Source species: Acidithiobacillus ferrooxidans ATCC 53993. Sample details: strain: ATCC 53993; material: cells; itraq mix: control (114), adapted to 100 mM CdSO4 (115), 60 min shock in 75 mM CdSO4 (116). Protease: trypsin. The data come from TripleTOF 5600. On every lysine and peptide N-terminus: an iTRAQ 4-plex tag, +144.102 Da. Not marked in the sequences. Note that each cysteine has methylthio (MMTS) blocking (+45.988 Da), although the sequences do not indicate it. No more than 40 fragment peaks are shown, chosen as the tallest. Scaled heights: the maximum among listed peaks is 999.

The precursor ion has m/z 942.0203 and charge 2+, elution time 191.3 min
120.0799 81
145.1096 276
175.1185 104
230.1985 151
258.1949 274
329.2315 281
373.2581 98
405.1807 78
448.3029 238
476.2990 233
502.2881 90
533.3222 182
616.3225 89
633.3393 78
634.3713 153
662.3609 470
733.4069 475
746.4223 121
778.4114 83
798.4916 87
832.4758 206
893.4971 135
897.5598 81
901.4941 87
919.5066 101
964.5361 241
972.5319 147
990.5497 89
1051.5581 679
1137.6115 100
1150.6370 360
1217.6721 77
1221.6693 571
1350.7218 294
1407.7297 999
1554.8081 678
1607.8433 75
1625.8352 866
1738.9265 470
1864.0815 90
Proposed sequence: LAFGEAVSAFLMEVVR (confidence 99%)
Calculated mass: 1882.0144 Da; Matched intensity: 90%; Backbone bonds with an ion: 13 of 15
Annotated peaks:
120.0799 81 immonium F
145.1096 276 cleaved tag
175.1185 104 y1
230.1985 151 a1
258.1949 274 b1
329.2315 281 b2
373.2581 98 y3
405.1807 78 internal AFGE
448.3029 238 a3
476.2990 233 b3
502.2881 90 ?
533.3222 182 b4
616.3225 89 y5-NH3
633.3393 78 y5
634.3713 153 a5
662.3609 470 b5
733.4069 475 b6
746.4223 121 y6
778.4114 83 ?
798.4916 87 ?
832.4758 206 b7
893.4971 135 y7
897.5598 81 ?
901.4941 87 b8-H2O
919.5066 101 b8
964.5361 241 y8
972.5319 147 b9-H2O
990.5497 89 b9
1051.5581 679 y9
1137.6115 100 b10
1150.6370 360 y10
1217.6721 77 ?
1221.6693 571 y11
1350.7218 294 y12
1407.7297 999 y13
1554.8081 678 y14
1607.8433 75 y15-H2O
1625.8352 866 y15
1738.9265 470 ?
1864.0815 90 ?